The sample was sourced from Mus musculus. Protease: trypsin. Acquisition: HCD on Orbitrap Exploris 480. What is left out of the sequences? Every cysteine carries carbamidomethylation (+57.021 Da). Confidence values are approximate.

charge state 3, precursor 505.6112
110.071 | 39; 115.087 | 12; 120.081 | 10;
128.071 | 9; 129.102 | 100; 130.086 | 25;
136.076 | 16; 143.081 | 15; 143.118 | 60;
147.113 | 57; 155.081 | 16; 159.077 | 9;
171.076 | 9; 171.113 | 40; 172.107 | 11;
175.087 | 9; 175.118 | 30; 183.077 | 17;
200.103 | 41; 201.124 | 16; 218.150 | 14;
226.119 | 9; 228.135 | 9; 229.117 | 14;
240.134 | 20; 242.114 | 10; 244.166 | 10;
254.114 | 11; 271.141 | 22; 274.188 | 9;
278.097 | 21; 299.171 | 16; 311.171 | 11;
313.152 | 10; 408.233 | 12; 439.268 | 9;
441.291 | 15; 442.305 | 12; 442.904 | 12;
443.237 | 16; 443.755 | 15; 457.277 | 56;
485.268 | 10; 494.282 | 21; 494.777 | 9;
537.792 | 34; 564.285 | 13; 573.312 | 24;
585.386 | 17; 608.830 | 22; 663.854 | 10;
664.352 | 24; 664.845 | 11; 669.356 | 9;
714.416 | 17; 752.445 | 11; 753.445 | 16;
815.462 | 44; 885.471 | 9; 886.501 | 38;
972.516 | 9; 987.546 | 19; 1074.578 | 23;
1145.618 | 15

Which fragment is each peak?
m/z 147.113: y1
m/z 218.150: y2
m/z 457.277: y5
m/z 714.416: y7
m/z 815.462: y8
m/z 408.233: y8^2+
m/z 886.501: y9
m/z 443.755: y9^2+
m/z 987.546: y10
m/z 494.282: y10^2+
m/z 1074.578: y11
m/z 537.792: y11^2+
m/z 1145.618: y12
m/z 573.312: y12^2+
m/z 608.830: y13^2+
m/z 171.113: b2
m/z 299.171: b3
m/z 129.102: y1-18
m/z 130.086: y1-17
m/z 201.124: y2-17
m/z 485.268: y10-18^2+
m/z 663.854: y14-18^2+
m/z 664.352: y14-17^2+
m/z 143.118: a2
m/z 115.087: AA-28 internal
m/z 143.081: AA internal
m/z 159.077: AS internal
m/z 172.107: AQ-28 internal
m/z 200.103: AQ internal
m/z 240.134: PAA internal
m/z 271.141: AQA internal
m/z 311.171: PAAA internal

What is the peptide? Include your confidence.
VAQAASTATEKPAAAK, confident, 99%

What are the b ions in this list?
b2 and b3.

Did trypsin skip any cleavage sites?
Zero missed sites.

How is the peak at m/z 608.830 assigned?
Ion: y13^2+. m/z: 608.830. Corresponds to the last 13 residues (AASTATEKPAAAK), charge 2+.

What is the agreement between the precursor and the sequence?
The computed m/z is 505.6106; the error is therefore +1.2 ppm.